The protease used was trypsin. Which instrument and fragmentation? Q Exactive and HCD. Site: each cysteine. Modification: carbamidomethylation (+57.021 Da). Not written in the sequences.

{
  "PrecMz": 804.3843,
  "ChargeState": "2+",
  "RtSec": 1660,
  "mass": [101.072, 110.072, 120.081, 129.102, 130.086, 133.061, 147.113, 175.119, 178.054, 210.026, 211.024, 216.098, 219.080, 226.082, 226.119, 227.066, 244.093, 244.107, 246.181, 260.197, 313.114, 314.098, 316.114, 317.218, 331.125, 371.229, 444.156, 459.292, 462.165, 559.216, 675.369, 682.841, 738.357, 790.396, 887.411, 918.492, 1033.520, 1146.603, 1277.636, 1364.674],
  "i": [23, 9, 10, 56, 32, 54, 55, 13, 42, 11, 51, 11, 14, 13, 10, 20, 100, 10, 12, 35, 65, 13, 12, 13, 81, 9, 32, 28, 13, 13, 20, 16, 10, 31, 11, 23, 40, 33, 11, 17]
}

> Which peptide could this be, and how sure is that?
DQSMIDKDSEAQLK
Match probability: 99%

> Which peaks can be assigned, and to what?
147.113 = y1 +K | 260.197 = y2 +L | 459.292 = y4 +AQ | 675.369 = y6 +SE | 790.396 = y7 +D | 918.492 = y8 +K | 1033.520 = y9 +D | 1146.603 = y10 +I | 1277.636 = y11 +M | 1364.674 = y12 +S | 682.841 = y12²⁺ | 244.093 = b2 +DQ | 331.125 = b3 +S | 462.165 = b4 +M | 129.102 = y1-H2O | 130.086 = y1-NH3 | 371.229 = y3-NH3 | 738.357 = y13-NH3²⁺ | 226.082 = b2-H2O | 227.066 = b2-NH3 | 313.114 = b3-H2O | 314.098 = b3-NH3 | 444.156 = b4-H2O | 216.098 = a2 | 219.080 = int. SM | 101.072 = Q immonium

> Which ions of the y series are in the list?
y1, y2, y4, y6, y7, y8, y9, y10, y11 and y12.